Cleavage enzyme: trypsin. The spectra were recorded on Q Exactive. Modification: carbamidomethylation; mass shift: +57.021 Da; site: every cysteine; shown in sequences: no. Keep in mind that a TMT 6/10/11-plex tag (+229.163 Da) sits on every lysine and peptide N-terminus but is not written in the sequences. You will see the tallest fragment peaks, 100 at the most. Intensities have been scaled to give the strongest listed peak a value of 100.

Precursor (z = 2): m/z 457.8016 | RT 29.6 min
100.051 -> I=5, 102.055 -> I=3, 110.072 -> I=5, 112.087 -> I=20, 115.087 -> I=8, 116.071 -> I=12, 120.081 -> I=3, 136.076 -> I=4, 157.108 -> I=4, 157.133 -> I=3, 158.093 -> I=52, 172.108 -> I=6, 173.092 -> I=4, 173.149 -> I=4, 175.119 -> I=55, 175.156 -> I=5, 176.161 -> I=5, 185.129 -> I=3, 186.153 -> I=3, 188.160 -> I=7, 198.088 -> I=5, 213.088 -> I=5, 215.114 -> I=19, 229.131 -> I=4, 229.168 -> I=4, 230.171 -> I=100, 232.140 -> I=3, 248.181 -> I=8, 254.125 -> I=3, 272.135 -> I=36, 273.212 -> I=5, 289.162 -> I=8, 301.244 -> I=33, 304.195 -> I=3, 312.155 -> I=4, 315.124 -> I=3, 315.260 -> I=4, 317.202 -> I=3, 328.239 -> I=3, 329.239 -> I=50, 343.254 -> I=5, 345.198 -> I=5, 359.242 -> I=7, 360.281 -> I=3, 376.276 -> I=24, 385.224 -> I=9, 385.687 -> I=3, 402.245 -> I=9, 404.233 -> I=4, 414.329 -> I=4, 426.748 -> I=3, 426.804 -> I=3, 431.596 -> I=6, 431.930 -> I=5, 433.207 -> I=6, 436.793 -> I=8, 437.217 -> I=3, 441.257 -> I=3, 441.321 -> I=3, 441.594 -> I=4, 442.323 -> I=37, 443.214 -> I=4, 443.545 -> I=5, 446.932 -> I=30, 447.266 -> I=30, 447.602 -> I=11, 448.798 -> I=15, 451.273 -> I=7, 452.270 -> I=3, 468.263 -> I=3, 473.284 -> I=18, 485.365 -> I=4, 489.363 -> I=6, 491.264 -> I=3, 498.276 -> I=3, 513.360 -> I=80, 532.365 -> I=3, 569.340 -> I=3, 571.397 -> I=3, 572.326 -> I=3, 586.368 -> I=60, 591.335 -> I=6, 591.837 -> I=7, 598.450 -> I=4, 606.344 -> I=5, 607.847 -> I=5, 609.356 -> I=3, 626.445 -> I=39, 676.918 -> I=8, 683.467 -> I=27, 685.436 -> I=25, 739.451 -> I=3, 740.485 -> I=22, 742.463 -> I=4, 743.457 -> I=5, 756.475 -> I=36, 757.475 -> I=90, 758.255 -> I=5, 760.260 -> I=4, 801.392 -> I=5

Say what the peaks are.
intact tag = 230.171, b3 = 513.360, y6 = 586.368, y1 = 175.119, y1-NH3 = 158.093, b1 = 329.239, b4 = 626.445, b2 = 442.323, y3-NH3 = 272.135, a1 = 301.244, b5 = 683.467, b6 = 740.485, Imm-R-NH3 = 112.087, y2-NH3 = 215.114, y5 = 473.284, p-H2O++ = 448.798, y4 = 402.245, y4-NH3 = 385.224, y3 = 289.162, y1-H2O = 157.108, a4 = 598.450, a2 = 414.329, a3 = 485.365, int(LA) = 185.129, y6-NH3 = 569.340, y2 = 232.140, int(LA-CO) = 157.133

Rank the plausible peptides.
VLALGGR
Probability correct: 99%
Competing matches: n/a

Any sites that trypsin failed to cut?
None present.

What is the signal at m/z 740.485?
At m/z 740.485: b6, corresponding to the first 6 residues (VLALGG), charge 1+.

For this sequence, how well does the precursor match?
The expected m/z is 457.8029, making the error -2.8 ppm.